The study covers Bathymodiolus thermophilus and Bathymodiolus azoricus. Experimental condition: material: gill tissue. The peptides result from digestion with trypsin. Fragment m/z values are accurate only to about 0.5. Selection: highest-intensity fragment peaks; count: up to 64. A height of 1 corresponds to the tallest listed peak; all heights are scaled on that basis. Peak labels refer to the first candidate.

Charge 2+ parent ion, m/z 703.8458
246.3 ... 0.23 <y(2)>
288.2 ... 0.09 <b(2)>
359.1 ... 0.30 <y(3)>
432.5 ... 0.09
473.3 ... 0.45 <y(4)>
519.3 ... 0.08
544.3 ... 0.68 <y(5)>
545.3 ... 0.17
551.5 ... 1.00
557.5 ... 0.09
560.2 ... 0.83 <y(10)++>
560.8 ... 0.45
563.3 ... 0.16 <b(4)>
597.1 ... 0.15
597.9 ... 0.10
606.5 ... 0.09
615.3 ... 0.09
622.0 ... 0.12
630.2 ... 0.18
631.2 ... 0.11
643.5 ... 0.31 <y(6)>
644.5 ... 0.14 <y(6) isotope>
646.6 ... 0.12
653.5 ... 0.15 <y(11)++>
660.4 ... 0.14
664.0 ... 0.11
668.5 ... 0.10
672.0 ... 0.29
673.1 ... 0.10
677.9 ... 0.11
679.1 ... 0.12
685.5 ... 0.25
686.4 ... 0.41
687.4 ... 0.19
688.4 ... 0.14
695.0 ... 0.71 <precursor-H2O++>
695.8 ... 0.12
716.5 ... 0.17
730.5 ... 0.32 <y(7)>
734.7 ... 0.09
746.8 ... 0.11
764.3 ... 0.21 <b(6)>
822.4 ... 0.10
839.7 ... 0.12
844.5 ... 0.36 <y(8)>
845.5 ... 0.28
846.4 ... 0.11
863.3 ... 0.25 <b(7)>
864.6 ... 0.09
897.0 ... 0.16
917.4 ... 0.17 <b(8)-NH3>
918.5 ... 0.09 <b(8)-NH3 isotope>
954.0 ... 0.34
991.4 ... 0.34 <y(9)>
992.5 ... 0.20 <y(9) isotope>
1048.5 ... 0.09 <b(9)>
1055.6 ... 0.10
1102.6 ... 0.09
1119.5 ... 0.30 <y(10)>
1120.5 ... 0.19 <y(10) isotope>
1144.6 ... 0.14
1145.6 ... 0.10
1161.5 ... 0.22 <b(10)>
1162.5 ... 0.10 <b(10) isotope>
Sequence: TWQM[Oxidation]NSVANIAR (confidence 99%)
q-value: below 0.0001